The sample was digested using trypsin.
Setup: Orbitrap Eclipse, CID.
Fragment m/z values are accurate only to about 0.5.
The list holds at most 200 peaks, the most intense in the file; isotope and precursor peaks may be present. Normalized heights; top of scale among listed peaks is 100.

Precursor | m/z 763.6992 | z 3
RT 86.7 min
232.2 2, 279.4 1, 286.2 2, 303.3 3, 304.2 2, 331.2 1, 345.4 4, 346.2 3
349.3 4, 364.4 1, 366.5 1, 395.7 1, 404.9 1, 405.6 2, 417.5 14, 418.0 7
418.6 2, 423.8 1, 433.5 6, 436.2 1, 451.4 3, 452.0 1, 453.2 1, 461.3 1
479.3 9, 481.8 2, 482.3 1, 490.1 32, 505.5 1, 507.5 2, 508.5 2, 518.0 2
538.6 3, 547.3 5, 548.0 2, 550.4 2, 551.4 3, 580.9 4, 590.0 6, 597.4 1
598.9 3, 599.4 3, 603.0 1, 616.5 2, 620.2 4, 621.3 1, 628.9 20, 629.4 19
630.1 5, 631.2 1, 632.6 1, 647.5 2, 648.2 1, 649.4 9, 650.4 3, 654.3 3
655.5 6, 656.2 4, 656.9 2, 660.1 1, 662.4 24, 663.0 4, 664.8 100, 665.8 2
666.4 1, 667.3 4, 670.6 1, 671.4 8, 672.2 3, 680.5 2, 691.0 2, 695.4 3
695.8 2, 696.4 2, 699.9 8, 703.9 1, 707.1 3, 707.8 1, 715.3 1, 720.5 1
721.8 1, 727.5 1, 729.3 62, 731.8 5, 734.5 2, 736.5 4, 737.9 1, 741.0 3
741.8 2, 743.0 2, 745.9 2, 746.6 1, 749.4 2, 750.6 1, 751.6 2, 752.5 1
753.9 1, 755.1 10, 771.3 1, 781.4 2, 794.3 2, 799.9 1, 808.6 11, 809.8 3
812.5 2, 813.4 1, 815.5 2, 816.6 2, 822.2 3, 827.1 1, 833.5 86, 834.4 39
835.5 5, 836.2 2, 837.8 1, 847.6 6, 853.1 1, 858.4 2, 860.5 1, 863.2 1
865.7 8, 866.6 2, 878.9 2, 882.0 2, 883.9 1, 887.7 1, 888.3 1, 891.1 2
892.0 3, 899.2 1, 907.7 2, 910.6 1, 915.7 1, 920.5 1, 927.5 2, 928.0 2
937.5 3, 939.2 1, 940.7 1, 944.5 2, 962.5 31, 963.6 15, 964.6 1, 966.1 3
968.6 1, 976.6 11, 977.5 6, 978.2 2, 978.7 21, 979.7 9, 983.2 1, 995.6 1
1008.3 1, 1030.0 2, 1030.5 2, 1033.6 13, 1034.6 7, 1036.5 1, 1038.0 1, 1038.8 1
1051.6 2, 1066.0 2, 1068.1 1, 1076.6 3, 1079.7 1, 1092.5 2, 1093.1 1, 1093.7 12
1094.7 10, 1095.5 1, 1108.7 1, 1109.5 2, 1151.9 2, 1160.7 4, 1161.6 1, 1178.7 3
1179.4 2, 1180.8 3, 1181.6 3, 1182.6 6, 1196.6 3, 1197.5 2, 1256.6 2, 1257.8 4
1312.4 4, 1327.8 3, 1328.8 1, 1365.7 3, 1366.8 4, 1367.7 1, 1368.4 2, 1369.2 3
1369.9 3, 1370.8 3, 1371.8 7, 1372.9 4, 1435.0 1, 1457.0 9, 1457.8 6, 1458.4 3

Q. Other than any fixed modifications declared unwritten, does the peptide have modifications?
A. Yes, list a TMTpro tag on the N-terminus and carbamidomethylation on C14.

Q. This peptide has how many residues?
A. Residues: 19.

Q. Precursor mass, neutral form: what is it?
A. Multiplying (m/z − 1.00728) by 3 gives a neutral mass of 2288.076 Da.

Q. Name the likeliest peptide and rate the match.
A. (tmtpro)-AMSTLGIDYAEPSC(cam)ADAGR
Estimated confidence: 0.99

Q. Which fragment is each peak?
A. {"664.8": "b10++", "833.5": "y8+", "729.3": "b11++", "834.4": "y8+ M+1", "490.1": "b7++", "962.5": "y9+", "978.7": "b7+", "628.9": "b9++", "963.6": "y9+ M+1", "417.5": "y8++", "1033.6": "y10+", "1093.7": "b8+", "808.6": "b5+", "1094.7": "b8+ M+1", "479.3": "a2+", "649.4": "y6+", "1457.0": "b11+", "979.7": "b7+ M+1", "865.7": "b6+", "1034.6": "y10+ M+1", "1457.8": "b11+ M+1", "847.6": "b6-H2O+", "736.5": "y7+", "1196.6": "y11+", "809.8": "b5+ M+1", "303.3": "y3+", "1327.8": "b10+", "598.9": "y11++", "650.4": "y6+ M+1", "507.5": "b2+", "866.6": "b6+ M+1", "815.5": "y8-H2O+", "1197.5": "y11+ M+1", "232.2": "y2+", "481.8": "y9++", "1328.8": "b10+ M+1"}